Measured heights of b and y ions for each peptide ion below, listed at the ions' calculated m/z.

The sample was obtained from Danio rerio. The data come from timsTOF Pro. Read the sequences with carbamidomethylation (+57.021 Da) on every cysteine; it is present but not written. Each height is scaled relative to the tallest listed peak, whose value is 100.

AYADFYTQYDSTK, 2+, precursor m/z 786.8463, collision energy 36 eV
- 235.108 | 100 b_2
- 248.160 | 21 y_2
- 306.145 | 38 b_3
- 335.193 | 18 y_3
- 421.172 | 76 b_4
- 450.219 | 83 y_4
- 568.240 | 64 b_5
- 613.283 | 28 y_5
- 731.304 | 7 b_6
- 741.341 | 14 y_6
- 832.351 | 22 b_7
- 842.389 | 14 y_7
- 960.410 | 18 b_8
- 1005.452 | 38 y_8
- 1152.521 | 7 y_9
- 1267.548 | 16 y_10
- 1338.585 | 46 y_11

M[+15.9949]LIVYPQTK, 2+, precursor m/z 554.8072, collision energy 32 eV
- 248.160 | 21 y_2
- 261.127 | 25 b_2
- 374.211 | 30 b_3
- 376.219 | 27 y_3
- 473.272 | 100 y_4
- 473.279 | 28 b_4
- 636.335 | 70 y_5
- 636.343 | 31 b_5
- 735.404 | 38 y_6
- 848.488 | 37 y_7
- 961.572 | 4 y_8
- 962.502 | 13 b_8

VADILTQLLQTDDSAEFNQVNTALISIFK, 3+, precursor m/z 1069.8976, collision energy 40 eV
- 407.265 | 70 y_3
- 494.297 | 36 y_4
- 512.308 | 41 b_5
- 607.381 | 49 y_5
- 613.356 | 71 b_6
- 674.385 | 78 y_12 2+
- 720.465 | 59 y_6
- 741.414 | 15 b_7
- 747.919 | 86 y_13 2+
- 812.441 | 100 y_14 2+
- 854.498 | 54 b_8
- 967.582 | 39 b_9
- 1006.502 | 15 y_18 2+
- 1006.593 | 49 y_9
- 1057.026 | 37 y_19 2+
- 1095.641 | 71 b_10
- 1105.662 | 71 y_10
- 1121.055 | 15 y_20 2+
- 1233.720 | 80 y_11

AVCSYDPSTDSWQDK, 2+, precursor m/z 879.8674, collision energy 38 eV
- 262.140 | 18 y_2
- 331.143 | 100 b_3
- 390.198 | 23 y_3
- 418.175 | 33 b_4
- 576.278 | 24 y_4
- 581.239 | 34 b_5
- 663.310 | 18 y_5
- 696.266 | 24 b_6
- 778.337 | 50 y_6
- 793.319 | 6 b_7
- 879.384 | 12 y_7
- 880.351 | 16 b_8
- 966.416 | 6 y_8
- 1063.469 | 57 y_9
- 1178.496 | 24 y_10
- 1183.457 | 16 b_11
- 1428.591 | 16 y_12
- 1497.595 | 12 b_13

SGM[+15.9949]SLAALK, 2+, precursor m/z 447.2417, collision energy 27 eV
- 260.197 | 90 y_2
- 292.096 | 37 b_3
- 331.234 | 69 y_3
- 402.271 | 100 y_4
- 492.212 | 51 b_5
- 515.355 | 21 y_5
- 563.249 | 47 b_6
- 602.387 | 90 y_6
- 634.286 | 27 b_7
- 749.423 | 26 y_7
- 806.444 | 14 y_8

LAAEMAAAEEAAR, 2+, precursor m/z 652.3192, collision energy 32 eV
- 317.193 | 50 y_3
- 385.208 | 88 b_4
- 446.236 | 67 y_4
- 516.249 | 13 b_5
- 575.278 | 11 y_5
- 587.286 | 11 b_6
- 646.315 | 100 y_6
- 658.323 | 13 b_7
- 717.353 | 12 y_7
- 788.390 | 77 y_8
- 919.430 | 14 y_9
- 1048.473 | 25 y_10

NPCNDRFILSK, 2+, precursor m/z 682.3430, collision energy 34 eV
- 234.145 | 66 y_2
- 347.229 | 100 y_3
- 372.134 | 92 b_3
- 460.313 | 61 y_4
- 486.177 | 44 b_4
- 607.381 | 23 y_5
- 757.305 | 46 b_6
- 763.482 | 31 y_6
- 878.509 | 10 y_7
- 904.373 | 54 b_7
- 992.552 | 24 y_8
- 1017.457 | 49 b_8
- 1130.541 | 28 b_9
- 1152.583 | 39 y_9

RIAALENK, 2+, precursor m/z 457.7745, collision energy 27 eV
- 261.156 | 39 y_2
- 341.230 | 68 b_3
- 390.198 | 34 y_3
- 412.267 | 77 b_4
- 503.282 | 8 y_4
- 525.351 | 99 b_5
- 574.320 | 9 y_5
- 645.357 | 26 y_6
- 654.393 | 100 b_6
- 768.436 | 30 b_7

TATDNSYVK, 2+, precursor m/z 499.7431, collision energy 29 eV
- 246.181 | 53 y_2
- 409.245 | 35 y_3
- 496.277 | 8 y_4
- 590.242 | 42 b_6
- 610.320 | 56 y_5
- 725.346 | 84 y_6
- 826.394 | 100 y_7
- 897.431 | 11 y_8

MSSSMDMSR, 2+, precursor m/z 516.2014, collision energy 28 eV
- 219.080 | 100 b_2
- 262.151 | 71 y_2
- 393.191 | 29 y_3
- 508.218 | 72 y_4
- 639.259 | 47 y_5
- 726.291 | 49 y_6
- 813.323 | 60 y_7
- 900.355 | 57 y_8

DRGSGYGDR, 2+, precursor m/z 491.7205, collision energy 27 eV
- 272.135 | 52 b_2
- 290.146 | 22 y_2
- 347.167 | 77 y_3
- 416.189 | 55 b_4
- 473.210 | 68 b_5
- 510.231 | 23 y_4
- 567.252 | 77 y_5
- 636.274 | 69 b_6
- 654.284 | 66 y_6
- 693.295 | 20 b_7
- 711.306 | 62 y_7
- 808.322 | 100 b_8

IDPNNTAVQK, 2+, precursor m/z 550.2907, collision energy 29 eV
- 275.171 | 93 y_2
- 374.240 | 71 y_3
- 440.214 | 19 b_4
- 445.277 | 62 y_4
- 546.325 | 79 y_5
- 660.367 | 100 y_6
- 726.342 | 36 b_7
- 774.410 | 47 y_7
- 871.463 | 69 y_8

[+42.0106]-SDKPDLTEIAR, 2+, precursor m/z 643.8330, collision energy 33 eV
- 359.240 | 6 y_3
- 373.172 | 14 b_3
- 470.225 | 16 b_4
- 488.283 | 8 y_4
- 585.251 | 8 b_5
- 589.330 | 15 y_5
- 698.336 | 4 b_6
- 702.414 | 11 y_6
- 799.383 | 5 b_7
- 817.441 | 11 y_7
- 914.494 | 100 y_8
- 928.426 | 5 b_8
- 1042.589 | 3 y_9
- 1112.547 | 4 b_10